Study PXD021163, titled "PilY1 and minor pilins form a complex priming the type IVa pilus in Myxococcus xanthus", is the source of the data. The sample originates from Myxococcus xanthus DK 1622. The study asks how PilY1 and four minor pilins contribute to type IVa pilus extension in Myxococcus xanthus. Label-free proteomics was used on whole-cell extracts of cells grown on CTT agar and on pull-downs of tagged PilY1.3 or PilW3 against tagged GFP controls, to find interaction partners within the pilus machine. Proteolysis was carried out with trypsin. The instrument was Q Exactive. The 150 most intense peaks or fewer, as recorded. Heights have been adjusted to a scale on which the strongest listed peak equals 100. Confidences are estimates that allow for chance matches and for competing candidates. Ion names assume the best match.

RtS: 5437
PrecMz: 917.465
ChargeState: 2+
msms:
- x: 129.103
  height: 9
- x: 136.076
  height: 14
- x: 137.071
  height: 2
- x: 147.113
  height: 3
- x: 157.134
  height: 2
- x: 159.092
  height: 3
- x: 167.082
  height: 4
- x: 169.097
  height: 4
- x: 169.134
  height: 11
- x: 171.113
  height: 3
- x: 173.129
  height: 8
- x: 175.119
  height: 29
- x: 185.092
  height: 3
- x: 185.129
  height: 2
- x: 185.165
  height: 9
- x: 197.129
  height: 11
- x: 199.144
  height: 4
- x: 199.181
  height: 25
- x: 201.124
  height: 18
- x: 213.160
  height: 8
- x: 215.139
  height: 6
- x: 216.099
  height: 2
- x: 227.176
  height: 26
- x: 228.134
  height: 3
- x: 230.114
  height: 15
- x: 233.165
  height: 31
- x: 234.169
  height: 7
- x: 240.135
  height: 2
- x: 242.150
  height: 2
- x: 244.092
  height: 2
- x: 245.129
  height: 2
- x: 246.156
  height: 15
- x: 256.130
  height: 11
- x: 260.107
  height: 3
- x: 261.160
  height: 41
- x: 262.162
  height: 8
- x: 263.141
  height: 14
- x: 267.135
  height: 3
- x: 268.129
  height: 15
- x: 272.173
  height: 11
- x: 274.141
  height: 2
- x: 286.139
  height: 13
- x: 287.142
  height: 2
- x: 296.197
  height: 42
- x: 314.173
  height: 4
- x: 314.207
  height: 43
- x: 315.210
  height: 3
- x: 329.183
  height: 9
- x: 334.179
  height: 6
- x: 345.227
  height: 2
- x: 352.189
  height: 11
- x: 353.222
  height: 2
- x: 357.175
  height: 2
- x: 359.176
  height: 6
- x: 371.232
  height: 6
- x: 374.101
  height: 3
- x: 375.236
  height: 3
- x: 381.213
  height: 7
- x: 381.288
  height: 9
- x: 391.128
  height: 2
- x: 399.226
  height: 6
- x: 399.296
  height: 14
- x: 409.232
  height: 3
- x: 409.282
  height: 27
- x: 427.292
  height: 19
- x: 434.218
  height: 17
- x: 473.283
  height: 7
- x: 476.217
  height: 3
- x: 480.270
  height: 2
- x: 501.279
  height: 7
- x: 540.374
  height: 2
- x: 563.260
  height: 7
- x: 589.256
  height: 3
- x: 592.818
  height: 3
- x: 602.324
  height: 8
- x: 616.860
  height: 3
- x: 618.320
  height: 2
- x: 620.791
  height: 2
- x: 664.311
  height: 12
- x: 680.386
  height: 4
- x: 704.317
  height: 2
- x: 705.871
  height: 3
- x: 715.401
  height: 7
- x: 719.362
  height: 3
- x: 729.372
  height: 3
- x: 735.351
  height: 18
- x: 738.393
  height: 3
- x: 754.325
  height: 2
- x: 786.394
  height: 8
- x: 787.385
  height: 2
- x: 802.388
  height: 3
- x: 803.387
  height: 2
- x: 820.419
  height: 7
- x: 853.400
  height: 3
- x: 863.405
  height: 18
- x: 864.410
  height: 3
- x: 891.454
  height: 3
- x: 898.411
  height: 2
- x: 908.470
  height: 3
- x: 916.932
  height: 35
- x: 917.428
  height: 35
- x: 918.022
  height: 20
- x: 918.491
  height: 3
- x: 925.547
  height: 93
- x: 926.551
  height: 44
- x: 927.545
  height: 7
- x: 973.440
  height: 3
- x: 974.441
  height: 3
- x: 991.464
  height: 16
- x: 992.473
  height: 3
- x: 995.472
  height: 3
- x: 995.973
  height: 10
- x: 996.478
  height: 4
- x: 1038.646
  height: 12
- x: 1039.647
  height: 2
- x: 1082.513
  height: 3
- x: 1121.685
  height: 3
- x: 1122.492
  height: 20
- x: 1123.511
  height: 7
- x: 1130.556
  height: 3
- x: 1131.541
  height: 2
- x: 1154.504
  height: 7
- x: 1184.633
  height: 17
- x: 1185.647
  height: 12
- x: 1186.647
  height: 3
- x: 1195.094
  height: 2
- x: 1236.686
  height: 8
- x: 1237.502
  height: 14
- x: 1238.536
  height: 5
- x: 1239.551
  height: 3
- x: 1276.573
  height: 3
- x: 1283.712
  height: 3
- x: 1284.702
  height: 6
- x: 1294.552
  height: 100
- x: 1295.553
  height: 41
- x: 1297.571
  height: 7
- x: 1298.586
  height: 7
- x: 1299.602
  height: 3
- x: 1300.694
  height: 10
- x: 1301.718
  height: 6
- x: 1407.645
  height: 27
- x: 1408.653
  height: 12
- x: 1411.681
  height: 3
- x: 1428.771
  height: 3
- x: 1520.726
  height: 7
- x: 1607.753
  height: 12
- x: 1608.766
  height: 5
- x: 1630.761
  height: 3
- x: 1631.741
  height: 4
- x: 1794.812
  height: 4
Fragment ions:
* 175.119 = y1
* 246.156 = y2
* 434.218 = y4
* 563.260 = y5
* 664.311 = y6
* 735.351 = y7
* 863.405 = y8
* 991.464 = y9
* 1294.552 = y12
* 1407.645 = y13
* 704.317 = y13^2
* 1520.726 = y14
* 1607.753 = y15
* 227.176 = b2
* 314.207 = b3
* 427.292 = b4
* 540.374 = b5
* 974.441 = y9-NH3
* 296.197 = b3-H2O
* 409.282 = b4-H2O
* 199.181 = a2
* 399.296 = a4
* 171.113 = internal IG
* 173.129 = internal LS-CO
* 201.124 = internal LS
* 260.107 = internal MQ
* 286.139 = internal IGD
* 371.232 = internal SLIG
* 399.226 = internal LIGD
* 287.142 = internal IGD isotope
* 315.210 = b3 isotope
* 864.410 = y8 isotope
* 992.473 = y9 isotope
* 1295.553 = y12 isotope
* 1408.653 = y13 isotope
* 1608.766 = y15 isotope
Ranked matches:
* LLSLIGDMQQATEGMAR (99%)
Mods: none
Chemical formula: C76H132N22O26S2
Calculated mass: 1832.9125 Da
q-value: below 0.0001
From protein: Enoyl-CoA hydratase/isomerase family protein (MXAN_5841, Q1D045)
Location: 93-109
Species: Myxococcus xanthus
Measured neutral mass: 1832.915 Da